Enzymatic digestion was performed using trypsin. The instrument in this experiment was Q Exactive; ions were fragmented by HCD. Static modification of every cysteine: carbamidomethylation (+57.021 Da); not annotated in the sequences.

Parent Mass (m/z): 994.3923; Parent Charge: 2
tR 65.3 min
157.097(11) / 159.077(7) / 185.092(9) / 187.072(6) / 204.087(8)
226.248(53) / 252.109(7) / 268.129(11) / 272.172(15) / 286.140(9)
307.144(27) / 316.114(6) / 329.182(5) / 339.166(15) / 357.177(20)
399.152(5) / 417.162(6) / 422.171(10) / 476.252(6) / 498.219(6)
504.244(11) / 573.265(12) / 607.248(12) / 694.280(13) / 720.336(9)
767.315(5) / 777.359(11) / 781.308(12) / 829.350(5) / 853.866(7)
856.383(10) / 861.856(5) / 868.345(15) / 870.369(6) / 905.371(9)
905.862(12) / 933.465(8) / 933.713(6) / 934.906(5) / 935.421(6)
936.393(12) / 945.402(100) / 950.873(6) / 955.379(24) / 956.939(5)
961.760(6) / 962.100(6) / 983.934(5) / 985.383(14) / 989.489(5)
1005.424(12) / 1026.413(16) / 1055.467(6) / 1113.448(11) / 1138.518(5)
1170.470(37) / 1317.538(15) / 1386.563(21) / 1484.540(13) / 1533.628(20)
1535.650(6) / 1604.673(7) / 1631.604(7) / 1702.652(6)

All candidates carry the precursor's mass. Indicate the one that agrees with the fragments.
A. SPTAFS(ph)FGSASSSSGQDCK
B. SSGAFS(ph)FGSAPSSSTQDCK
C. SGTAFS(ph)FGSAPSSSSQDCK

A, SPTAFS(ph)FGSASSSSGQDCK.

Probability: 99%
Labelled peaks:
- p-H3PO4 2+, 945.402
- y12, 1170.470
- y2, 307.144
- y9, 955.379
- y14-H3PO4, 1386.563
- y15-H3PO4, 1533.628
- b4, 357.177
- y10, 1026.413
- y8, 868.345
- y13, 1317.538
- b4-H2O, 339.166
- p-H2O 2+, 985.383
- y6, 694.280
- y14, 1484.540
- b6-H3PO4, 573.265
- y7, 781.308
- y5, 607.248
- b3-H2O, 268.129
- y11, 1113.448
- a2, 157.097
- b5, 504.244
- b8-H3PO4, 777.359
- y3, 422.171
- b2, 185.092
- b3, 286.140
- b7-H3PO4, 720.336
- int SA, 159.077
- y15, 1631.604
- y16-H3PO4, 1604.673
- y18 2+, 950.873
- b10-H3PO4, 935.421
- a5, 476.252
- y16, 1702.652
- a4, 329.182
- y15-H3PO4 2+, 767.315